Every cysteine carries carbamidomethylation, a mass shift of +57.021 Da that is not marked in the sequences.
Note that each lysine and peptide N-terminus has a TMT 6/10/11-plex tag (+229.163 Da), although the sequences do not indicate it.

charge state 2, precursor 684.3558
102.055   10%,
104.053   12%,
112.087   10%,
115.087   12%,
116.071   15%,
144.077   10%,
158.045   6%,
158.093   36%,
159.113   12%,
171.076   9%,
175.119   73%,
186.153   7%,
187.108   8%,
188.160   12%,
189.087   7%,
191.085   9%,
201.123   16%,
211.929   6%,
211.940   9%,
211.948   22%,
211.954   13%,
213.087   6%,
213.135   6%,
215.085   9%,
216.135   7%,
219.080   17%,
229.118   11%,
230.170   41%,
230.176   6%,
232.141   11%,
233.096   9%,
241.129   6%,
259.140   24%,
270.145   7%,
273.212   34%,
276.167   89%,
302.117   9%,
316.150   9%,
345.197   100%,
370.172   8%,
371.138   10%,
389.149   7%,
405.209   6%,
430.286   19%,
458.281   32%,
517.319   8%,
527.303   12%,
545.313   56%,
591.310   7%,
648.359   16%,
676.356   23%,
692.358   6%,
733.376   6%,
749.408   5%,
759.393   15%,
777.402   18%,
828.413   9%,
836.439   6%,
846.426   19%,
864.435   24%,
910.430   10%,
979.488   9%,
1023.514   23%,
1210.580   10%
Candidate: DISMTSVETR
Assignment confidence: 99%
Other possibilities: n/a
Modified residues: only the fixed ones
Theoretical neutral mass: 1366.6965 Da
Cleavages seen: 9 of 9
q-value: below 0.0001
From protein: Regulatory protein zeste (prod, Q7JNE1)
Protein positions: 94-103
Species: Drosophila melanogaster
Stretches of unproven order: none
Assignments: imm. E at 102.055, imm. M at 104.053, imm. R-NH3 at 112.087, y1-NH3 at 158.093, int. SV-CO at 159.113, int. TS-H2O at 171.076, y1 at 175.119, int. SV at 187.108, int. TS at 189.087, int. SM-CO at 191.085, int. IS at 201.123, int. MT-H2O at 215.085, int. SM at 219.080, int. VE at 229.118, tag ion at 230.170, int. MT at 233.096, y2-NH3 at 259.140, y2 at 276.167, int. SVE at 316.150, b1 at 345.197, y3 at 405.209, a2 at 430.286, b2 at 458.281, a3 at 517.319, b3-H2O at 527.303, b3 at 545.313, y5 at 591.310, a4 at 648.359, b4 at 676.356, y6 at 692.358, a5 at 749.408, b5-H2O at 759.393, b5 at 777.402, a6 at 836.439, b6-H2O at 846.426, b6 at 864.435, y8 at 910.430, y9 at 1023.514

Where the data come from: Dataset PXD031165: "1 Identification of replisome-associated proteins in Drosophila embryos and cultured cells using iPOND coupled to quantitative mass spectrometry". The specimen is from Drosophila melanogaster. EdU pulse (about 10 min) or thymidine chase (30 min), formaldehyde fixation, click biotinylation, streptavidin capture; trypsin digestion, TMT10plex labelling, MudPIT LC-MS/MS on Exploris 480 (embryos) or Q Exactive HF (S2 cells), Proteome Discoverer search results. Recorded for this sample: material: whole embryos; time: 3-5 h after egg laying (post-MZT); extract: iPOND streptavidin pull-down of EdU-labelled nascent chromatin; multiplexed conditions: EdU pulse and thymidine chase replicates. Protease: trypsin. Fragmented by HCD.